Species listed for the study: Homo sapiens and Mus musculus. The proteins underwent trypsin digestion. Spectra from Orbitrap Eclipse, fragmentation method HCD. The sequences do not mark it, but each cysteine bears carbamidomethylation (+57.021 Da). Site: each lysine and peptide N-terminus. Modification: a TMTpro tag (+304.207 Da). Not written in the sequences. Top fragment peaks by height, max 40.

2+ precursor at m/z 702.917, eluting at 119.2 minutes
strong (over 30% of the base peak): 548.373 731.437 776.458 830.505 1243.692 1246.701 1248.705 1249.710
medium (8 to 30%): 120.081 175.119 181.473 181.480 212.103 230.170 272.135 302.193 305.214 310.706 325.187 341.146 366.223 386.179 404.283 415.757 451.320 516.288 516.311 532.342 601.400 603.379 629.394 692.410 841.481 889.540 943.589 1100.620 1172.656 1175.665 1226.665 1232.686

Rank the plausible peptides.
1) PNIFILNNR (99%)

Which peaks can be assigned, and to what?
imm(F) (120.081), y1 (175.119), y2-NH3 (272.135), tag ion (305.214), y3-NH3 (386.179), y4 (516.288), b2 (516.311), a3 (601.400), b3 (629.394), b4 (776.458), b5 (889.540)

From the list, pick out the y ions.
y1 and y4.